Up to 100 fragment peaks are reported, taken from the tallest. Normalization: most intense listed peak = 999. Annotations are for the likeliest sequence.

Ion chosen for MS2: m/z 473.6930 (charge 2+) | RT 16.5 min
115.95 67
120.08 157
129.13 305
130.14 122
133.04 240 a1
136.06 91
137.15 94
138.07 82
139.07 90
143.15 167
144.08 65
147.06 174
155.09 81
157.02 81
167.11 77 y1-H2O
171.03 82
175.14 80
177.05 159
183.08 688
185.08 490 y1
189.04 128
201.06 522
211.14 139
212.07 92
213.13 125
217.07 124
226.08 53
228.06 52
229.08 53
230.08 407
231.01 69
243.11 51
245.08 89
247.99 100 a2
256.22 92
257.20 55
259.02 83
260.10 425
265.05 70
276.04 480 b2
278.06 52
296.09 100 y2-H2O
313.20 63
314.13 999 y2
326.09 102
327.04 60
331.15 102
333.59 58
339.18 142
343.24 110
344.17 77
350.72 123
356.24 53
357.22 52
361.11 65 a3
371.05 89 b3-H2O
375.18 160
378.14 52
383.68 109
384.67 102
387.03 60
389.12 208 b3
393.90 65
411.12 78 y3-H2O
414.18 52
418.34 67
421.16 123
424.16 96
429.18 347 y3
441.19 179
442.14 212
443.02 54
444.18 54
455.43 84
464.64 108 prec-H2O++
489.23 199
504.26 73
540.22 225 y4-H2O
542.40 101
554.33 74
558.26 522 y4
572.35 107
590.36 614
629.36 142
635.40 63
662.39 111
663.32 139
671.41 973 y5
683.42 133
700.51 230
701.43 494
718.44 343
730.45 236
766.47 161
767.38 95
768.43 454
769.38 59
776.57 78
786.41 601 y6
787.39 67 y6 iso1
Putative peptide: C[Carbamidomethyl]DLEDER[Label:13C(6)15N(4)]
Assignment confidence: 0.99
Modified residues: carbamidomethylation on C1 and a heavy SILAC label on R7
Chemical formula: C29[13C]6H57N7[15N]4O17S
Precursor mass error: -2.4 ppm
Share of listed intensity explained: 33%
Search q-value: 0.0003
Observed mass: 945.371 Da

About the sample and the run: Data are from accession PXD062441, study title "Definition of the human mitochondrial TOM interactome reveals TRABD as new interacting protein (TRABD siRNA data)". The material is from Homo sapiens. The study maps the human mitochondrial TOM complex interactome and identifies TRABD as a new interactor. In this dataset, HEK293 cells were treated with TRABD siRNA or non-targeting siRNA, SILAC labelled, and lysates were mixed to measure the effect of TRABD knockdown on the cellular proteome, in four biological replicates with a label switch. Sample details: strain: HEK293 Flp-In T-REx; material: whole cell lysate; medium: SILAC DMEM high glucose with 10% dialyzed FBS; time: 72 h after siRNA transfection; silac mix: TRABD siRNA versus non-targeting siRNA. The proteins had been digested by trypsin. Fragmentation by HCD; spectra measured on Orbitrap Ascend. Low-resolution MS/MS; allow 0.5 m/z on fragment masses.